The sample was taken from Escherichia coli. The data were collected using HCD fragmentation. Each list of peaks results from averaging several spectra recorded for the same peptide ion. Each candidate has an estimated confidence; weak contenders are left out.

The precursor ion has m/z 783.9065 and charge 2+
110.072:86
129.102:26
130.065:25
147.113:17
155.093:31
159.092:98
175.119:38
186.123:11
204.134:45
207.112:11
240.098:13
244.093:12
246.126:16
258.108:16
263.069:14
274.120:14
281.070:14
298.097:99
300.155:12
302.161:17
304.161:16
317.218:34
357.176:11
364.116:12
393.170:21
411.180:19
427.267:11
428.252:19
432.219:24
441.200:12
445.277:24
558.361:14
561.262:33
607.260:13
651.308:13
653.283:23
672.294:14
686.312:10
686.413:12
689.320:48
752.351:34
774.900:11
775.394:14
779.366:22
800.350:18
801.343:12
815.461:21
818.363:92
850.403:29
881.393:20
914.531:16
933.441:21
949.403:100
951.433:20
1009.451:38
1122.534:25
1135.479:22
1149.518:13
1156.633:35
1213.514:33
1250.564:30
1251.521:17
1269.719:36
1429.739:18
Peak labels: immonium H = 110.072, y1-H2O = 129.102, y1 = 147.113, y2-H2O = 186.123, y2 = 204.134, int. EQ-H2O = 240.098, int. C[+57.0215]I-CO = 246.126, int. EQ = 258.108, int. C[+57.0215]I = 274.120, b2 = 298.097, int. AVE = 300.155, y3 = 317.218, int. VEQ = 357.176, b3-H2O = 393.170, b3 = 411.180, y4-H2O = 427.267, y4-NH3 = 428.252, b8^2+ = 441.200, y4 = 445.277, y5 = 558.361, b6 = 653.283, y6 = 686.413, b7 = 752.351, precursor-H2O^2+ = 774.900, precursor-NH3^2+ = 775.394, y7 = 815.461, b8 = 881.393, y8 = 914.531, b9 = 1009.451, b10 = 1122.534, y11 = 1156.633, y12 = 1269.719, y13 = 1429.739
Proposed peptides: {"HC[+57.0215]IGNAVEQIQLGK": "99%"}
Mods: carbamidomethylation on C2; Chemical formula: C66H111N21O21S; Bond coverage: 11 of 13; Source protein: 3-oxoacyl-[acyl-carrier-protein] synthase 1 (fabB, P0A953); Species: Escherichia coli; Residues whose order the peaks leave open: G4-A6